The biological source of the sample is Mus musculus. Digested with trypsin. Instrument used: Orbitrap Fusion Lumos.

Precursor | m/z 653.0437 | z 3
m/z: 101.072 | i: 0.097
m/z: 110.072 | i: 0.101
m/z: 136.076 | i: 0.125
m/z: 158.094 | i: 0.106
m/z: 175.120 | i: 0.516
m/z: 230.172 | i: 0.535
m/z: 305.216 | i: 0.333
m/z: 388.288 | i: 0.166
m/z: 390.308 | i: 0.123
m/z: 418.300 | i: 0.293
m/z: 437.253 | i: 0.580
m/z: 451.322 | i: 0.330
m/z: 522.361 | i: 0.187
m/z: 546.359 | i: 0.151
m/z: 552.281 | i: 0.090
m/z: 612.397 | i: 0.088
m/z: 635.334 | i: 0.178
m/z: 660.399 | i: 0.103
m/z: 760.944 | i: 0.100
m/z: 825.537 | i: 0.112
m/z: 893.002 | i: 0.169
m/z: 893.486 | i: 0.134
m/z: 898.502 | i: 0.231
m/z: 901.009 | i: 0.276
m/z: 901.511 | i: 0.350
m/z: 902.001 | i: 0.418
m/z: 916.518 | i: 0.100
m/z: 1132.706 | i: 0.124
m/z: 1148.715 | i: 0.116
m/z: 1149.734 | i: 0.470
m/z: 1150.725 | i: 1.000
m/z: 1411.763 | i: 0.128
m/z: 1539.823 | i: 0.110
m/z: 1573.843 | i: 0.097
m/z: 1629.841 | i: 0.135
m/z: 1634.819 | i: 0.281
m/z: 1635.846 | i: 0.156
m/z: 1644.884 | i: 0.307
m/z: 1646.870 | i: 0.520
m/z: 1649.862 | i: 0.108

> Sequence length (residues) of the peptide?
The peptide is 11 residues long.

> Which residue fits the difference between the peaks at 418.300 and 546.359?
For a gap of 128.059, the match is glutamine (Q), with residue mass 128.059.

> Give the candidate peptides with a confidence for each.
(+304.21)-LQNQQGK(+304.21)DVYR
Probability: 99%

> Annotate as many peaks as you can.
101.072: imm(Q); 136.076: imm(Y); 158.094: y1-NH3; 175.120: y1; 305.216: cleaved tag; 390.308: a1; 418.300: b1; 437.253: y3; 546.359: b2; 552.281: y4; 660.399: b3; 760.944: b8 2+; 898.502: b5-H2O; 916.518: b5; 1411.763: y9; 1539.823: y10

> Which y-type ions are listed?
y1, y3, y4, y9 and y10.

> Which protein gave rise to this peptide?
Mitochondrial glutamate carrier 2 (Slc25a18, Q9DB41), residues 41 to 51.